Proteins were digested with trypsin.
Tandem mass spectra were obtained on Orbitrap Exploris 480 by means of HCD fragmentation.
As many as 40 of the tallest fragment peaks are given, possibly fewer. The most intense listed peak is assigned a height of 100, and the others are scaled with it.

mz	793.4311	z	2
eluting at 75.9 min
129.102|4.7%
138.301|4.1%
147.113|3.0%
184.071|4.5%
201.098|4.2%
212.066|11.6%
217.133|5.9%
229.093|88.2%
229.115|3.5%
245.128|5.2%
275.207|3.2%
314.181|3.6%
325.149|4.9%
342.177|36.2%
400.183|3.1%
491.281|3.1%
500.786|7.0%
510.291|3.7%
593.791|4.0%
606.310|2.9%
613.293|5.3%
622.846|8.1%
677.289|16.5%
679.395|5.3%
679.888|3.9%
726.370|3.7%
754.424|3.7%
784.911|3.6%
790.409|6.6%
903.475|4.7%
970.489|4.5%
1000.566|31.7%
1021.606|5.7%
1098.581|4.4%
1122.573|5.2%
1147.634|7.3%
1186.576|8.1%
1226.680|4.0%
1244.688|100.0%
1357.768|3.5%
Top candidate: NNLPFPLIADTDKK (prob. 0.99)
Chemical formula: C72H116N18O22
Error: -2.2 ppm
Explained intensity: 79%
Bonds covered: 8 of 13
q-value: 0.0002
Order not shown by the fragments: P6-A9, T11-D12
Peak assignments:
129.102|4.7% [y1-H2O]
138.301|4.1% [?]
147.113|3.0% [y1]
184.071|4.5% [?]
201.098|4.2% [a2]
212.066|11.6% [b2-NH3]
217.133|5.9% [PF-CO internal]
229.093|88.2% [b2]
229.115|3.5% [?]
245.128|5.2% [PF internal]
275.207|3.2% [y2]
314.181|3.6% [a3]
325.149|4.9% [b3-NH3]
342.177|36.2% [b3]
400.183|3.1% [?]
491.281|3.1% [y4]
500.786|7.0% [y9++]
510.291|3.7% [PLIAD internal]
593.791|4.0% [?]
606.310|2.9% [y5]
613.293|5.3% [?]
622.846|8.1% [y11++]
677.289|16.5% [?]
679.395|5.3% [y12++]
679.888|3.9% [?]
726.370|3.7% [?]
754.424|3.7% [?]
784.911|3.6% [parent-NH3++]
790.409|6.6% [?]
903.475|4.7% [?]
970.489|4.5% [?]
1000.566|31.7% [y9]
1021.606|5.7% [?]
1098.581|4.4% [?]
1122.573|5.2% [?]
1147.634|7.3% [y10]
1186.576|8.1% [?]
1226.680|4.0% [y11-H2O]
1244.688|100.0% [y11]
1357.768|3.5% [y12]